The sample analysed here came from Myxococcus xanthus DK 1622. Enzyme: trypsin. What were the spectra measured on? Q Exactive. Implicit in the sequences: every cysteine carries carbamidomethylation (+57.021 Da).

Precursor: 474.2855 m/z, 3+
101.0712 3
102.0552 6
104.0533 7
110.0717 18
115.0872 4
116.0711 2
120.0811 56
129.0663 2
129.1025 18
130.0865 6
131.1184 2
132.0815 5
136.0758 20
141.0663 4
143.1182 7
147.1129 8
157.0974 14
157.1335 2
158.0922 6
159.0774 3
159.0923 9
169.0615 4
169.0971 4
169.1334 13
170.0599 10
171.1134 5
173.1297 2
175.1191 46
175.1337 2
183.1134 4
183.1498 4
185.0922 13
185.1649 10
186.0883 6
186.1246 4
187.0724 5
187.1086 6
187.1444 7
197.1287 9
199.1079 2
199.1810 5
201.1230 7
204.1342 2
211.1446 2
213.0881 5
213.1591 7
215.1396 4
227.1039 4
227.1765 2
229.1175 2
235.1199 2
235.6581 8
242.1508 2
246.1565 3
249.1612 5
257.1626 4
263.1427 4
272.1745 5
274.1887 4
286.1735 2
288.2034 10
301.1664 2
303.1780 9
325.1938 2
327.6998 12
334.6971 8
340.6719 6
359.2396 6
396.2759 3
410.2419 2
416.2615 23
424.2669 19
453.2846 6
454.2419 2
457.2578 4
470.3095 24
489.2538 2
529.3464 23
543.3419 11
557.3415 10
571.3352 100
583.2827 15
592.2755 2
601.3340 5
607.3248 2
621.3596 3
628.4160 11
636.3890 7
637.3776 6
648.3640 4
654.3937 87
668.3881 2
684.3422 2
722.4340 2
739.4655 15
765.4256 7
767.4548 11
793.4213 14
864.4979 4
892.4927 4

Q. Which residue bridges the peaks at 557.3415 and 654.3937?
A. The gap equals 97.0522 and corresponds to proline (P), which has a residue mass of 97.0528.

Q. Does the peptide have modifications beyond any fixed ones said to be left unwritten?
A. Modifications to report: none.

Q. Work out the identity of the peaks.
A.
y1	175.1191
y2	274.1887
y4	470.3095
y4^2	235.6581
y5	557.3415
y6	654.3937
y6^2	327.6998
b4	424.2669
b5	571.3352
b5^2	286.1735
b6	668.3881
b6^2	334.6971
b7	767.4548
y1-NH3	158.0922
y2-NH3	257.1626
y4-NH3	453.2846
y6-H2O	636.3890
a5	543.3419
a7	739.4655
int(AV-CO)	143.1182
int(PS-CO)	157.0974
int(PA)	169.0971
int(PV-CO)	169.1334
int(AV)	171.1134
int(PS)	185.0922
int(PV)	197.1287
imm(F)	120.0811

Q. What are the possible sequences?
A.
1) RPAVFPVPSPVVR (confidence 99%)

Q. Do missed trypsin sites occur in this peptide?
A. Missed sites: 0.

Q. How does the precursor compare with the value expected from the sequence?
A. Computed m/z 474.2856, giving -0.3 ppm error.